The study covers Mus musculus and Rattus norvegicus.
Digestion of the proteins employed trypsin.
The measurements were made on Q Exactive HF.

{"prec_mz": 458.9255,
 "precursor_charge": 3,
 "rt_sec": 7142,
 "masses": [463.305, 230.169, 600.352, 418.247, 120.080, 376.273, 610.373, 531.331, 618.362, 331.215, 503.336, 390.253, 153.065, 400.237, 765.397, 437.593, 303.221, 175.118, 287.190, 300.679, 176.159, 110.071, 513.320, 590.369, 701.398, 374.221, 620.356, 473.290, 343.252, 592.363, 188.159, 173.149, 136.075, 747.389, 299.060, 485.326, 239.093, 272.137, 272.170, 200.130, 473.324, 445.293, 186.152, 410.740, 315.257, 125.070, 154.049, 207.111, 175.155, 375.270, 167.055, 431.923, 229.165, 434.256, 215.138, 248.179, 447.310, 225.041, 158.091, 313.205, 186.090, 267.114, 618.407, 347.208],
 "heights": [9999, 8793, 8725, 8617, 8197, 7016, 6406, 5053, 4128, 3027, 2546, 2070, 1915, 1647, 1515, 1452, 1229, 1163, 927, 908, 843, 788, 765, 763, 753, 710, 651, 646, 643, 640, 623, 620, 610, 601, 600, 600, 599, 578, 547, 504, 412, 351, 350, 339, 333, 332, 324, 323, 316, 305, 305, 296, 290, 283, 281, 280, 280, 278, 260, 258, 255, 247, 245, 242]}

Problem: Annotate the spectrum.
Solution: 376.273 y(1)+ +K[TMT6plex]; 463.305 y(2)+ +S; 610.373 y(3)+ +F; 331.215 b(1)+ +[TMT6plex]-T; 418.247 b(2)+ +S; 531.331 b(3)+ +L; 618.362 b(4)+ +S; 765.397 b(5)+ +M[Oxidation]; 445.293 y(2)-H2O+; 592.363 y(3)-H2O+; 400.237 b(2)-H2O+; 513.320 b(3)-H2O+; 600.352 b(4)-H2O+; 701.398 b(5)-CH4SO+; 747.389 b(5)-H2O+; 303.221 a(1)+; 390.253 a(2)+; 503.336 a(3)+; 590.369 a(4)+; 437.593 parent-CH4SO+++; 120.080 F immonium; 230.169 tag ion

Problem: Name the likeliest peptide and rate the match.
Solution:
1. [TMT6plex]-TSLSM[Oxidation]FSK[TMT6plex] (0.99)

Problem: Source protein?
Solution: Sorting nexin-2 (Snx2, Q9CWK8, Mus musculus), residues 168 to 175; the same sequence is also encoded elsewhere (other genes: 2).

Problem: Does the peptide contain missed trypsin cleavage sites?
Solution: Zero missed sites.

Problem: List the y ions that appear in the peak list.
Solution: y1, y2 and y3.

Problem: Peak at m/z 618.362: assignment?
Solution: The ion b(4)+ accounts for m/z 618.362: the first 4 residues (TSLS), charge 1+.